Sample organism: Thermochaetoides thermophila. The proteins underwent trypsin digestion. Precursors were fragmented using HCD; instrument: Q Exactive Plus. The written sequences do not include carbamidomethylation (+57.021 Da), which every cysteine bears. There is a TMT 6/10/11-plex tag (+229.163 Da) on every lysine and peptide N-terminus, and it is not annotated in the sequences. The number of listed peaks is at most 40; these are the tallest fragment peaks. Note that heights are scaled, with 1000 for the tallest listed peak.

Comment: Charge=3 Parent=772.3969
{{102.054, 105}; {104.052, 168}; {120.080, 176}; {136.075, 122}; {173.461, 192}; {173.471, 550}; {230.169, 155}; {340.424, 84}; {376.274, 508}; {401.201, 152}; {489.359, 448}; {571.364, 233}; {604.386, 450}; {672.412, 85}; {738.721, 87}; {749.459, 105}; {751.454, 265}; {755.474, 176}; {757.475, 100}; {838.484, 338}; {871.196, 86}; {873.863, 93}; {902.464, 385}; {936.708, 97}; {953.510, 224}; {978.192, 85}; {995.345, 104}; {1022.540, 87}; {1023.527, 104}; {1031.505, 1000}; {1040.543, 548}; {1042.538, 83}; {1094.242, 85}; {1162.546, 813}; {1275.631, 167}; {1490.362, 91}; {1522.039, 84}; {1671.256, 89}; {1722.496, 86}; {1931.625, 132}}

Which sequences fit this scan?
DIITDDEMISDSFDLK - 0.99

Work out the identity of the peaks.
Imm-E	102.05
Imm-M	104.05
Imm-F	120.08
tag ion	230.17
y1+	376.27
y2+	489.36
b3+	571.36
y3+	604.39
b4+	672.41
y4+	751.45
y5+	838.48
b6+	902.46
y6+	953.51
y7-H2O+	1022.54
b7+	1031.51
y7+	1040.54
b8+	1162.55
b9+	1275.63